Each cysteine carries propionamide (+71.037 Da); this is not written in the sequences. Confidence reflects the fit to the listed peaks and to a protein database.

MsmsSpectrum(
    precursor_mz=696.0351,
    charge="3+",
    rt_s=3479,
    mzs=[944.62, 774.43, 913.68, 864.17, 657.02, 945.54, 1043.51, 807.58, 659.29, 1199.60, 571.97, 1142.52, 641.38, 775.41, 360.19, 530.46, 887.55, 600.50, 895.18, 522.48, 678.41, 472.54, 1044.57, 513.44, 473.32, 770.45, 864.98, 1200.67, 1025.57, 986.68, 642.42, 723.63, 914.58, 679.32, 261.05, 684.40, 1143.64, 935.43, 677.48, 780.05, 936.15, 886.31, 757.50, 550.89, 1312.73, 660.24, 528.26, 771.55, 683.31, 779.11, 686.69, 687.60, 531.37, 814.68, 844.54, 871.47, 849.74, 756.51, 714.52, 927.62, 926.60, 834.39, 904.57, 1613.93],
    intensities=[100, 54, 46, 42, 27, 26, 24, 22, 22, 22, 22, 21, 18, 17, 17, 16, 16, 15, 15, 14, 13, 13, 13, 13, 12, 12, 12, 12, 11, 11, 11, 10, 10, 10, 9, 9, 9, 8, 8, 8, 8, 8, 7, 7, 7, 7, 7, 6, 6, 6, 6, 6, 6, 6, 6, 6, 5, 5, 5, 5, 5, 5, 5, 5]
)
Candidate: VVVTEIEDTGVGIDEGIVNK (confidence 99%)
Modifications: none
Share of listed intensity explained: 76%
Bonds covered: 13 of 19
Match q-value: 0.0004
Measured neutral mass: 2085.083 Da
Fragment ions:
261.05  y2
360.19  y3
473.32  y4
530.46  y5
774.43  y7
887.55  y8
550.89  y11++
723.63  y14++
780.05  y15++
844.54  y16++
895.18  y17++
528.26  b5
641.38  b6
770.45  b7
1142.52  b11
571.97  b11++
1199.60  b12
600.50  b12++
1312.73  b13
657.02  b13++
779.11  b15++
1613.93  b16
807.58  b16++
864.17  b17++
913.68  b18++
756.51  y7-H2O
926.60  y9-H2O
935.43  y18-H2O++
904.57  b18-H2O++
513.44  b10-H2O++ or y10-H2O++
522.48  y10++ or b10++
659.29  y6 or y13++
944.62  y18++ or y9
1025.57  y10-H2O or b10-H2O
1043.51  b10 or y10
531.37  y5 isotope
771.55  b7 isotope
775.41  y7 isotope
1143.64  b11 isotope
1200.67  b12 isotope

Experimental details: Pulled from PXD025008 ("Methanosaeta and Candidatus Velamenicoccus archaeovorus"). Conditions of this sample: run type: fraction series; organism: Methanosaeta and Candidatus Velamenicoccus archaeovorus (enrichment culture); material: cells; medium: methanogenic medium with limonene as carbon source; fraction: gel slice 01. The sample was digested using trypsin. Instrument and fragmentation method: LTQ Orbitrap Velos, CID. The fragment scans are low resolution (about ±0.5 m/z).